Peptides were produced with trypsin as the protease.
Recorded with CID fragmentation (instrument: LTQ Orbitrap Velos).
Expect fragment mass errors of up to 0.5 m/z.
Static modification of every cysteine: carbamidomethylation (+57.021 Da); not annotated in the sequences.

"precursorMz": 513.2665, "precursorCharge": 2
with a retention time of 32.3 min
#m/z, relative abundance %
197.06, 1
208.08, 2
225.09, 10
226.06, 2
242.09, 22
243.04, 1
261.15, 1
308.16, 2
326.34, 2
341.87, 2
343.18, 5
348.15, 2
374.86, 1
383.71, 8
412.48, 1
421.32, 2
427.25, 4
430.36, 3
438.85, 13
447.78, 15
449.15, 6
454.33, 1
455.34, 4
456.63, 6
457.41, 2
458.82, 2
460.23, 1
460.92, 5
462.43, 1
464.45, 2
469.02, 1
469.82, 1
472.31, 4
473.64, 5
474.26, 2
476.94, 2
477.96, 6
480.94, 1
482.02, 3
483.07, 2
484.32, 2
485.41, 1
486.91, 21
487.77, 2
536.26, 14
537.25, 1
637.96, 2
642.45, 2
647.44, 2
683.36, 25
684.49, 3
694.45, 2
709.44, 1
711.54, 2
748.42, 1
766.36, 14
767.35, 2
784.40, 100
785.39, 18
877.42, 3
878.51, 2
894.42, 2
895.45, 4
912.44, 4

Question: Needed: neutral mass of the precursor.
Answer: 1024.518 Da, which is the difference m/z − 1.00728 multiplied by 2.

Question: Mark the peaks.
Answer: y7 784.40 | y6 683.36 | b2 242.09 | y7 isotope 785.39 | y8-H2O++ 447.78 | y5 536.26 | y7-H2O 766.36 | b2-NH3 225.09 | y7-H2O++ 383.71 | y4 449.15 | y8++ 456.63 | b3 343.18 | y8-NH3 895.45 | b4-H2O 472.31 | y8 912.44 | y6 isotope 684.49 | y8-H2O 894.42 | y5 isotope 537.25

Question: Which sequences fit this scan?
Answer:
- IQTFSTSNK	very strong, 99%

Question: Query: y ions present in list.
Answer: y4, y5, y6, y7 and y8.

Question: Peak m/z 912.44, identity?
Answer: That's y8 at m/z 912.44, in other words the last 8 residues (QTFSTSNK), charge 1+.